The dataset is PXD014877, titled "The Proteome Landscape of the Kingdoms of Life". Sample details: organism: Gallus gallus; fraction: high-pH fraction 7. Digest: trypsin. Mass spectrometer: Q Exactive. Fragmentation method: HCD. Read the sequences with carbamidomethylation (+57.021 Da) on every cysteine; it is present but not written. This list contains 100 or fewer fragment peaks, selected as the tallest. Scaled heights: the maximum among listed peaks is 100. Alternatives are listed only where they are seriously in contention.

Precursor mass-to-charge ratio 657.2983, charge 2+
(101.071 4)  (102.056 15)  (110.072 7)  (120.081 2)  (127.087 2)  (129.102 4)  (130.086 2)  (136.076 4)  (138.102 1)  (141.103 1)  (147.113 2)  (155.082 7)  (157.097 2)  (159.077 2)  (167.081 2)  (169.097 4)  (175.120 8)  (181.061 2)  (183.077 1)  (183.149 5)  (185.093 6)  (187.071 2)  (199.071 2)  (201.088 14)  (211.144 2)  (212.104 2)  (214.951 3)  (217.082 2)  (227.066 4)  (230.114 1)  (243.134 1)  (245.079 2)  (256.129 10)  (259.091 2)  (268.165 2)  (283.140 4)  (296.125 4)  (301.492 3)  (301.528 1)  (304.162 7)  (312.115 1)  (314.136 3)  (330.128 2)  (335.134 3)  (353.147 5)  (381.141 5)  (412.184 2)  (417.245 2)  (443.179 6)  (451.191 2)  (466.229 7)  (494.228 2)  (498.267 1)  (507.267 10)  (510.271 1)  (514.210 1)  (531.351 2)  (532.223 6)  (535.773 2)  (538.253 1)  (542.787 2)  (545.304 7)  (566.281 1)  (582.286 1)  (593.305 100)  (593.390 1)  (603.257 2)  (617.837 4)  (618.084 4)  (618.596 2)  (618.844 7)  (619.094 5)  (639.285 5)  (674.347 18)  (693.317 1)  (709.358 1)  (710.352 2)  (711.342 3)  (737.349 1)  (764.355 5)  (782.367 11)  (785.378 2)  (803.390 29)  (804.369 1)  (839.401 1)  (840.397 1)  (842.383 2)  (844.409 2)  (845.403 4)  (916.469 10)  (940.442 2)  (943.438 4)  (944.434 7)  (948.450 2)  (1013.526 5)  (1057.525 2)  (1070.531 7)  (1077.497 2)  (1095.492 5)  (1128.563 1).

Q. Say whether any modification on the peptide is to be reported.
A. No.

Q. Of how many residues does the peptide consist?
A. It contains 14 residues.

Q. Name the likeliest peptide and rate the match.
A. GPGAGELEAPSEEA (very high)

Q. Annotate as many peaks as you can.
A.
| m/z | ion |
|---|---|
| 532.223 | y5 |
| 603.257 | y6 |
| 155.082 | b2 |
| 212.104 | b3 |
| 283.140 | b4 |
| 582.286 | b7 |
| 782.367 | b9 |
| 1095.492 | b12 |
| 201.088 | y2-H2O |
| 330.128 | y3-H2O |
| 514.210 | y5-H2O |
| 451.191 | b6-H2O |
| 693.317 | b8-H2O |
| 764.355 | b9-H2O |
| 948.450 | b11-H2O |
| 1077.497 | b12-H2O |
| 127.087 | a2 |
| 102.056 | E immonium |

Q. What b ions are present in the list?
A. b2, b3, b4, b7, b9 and b12.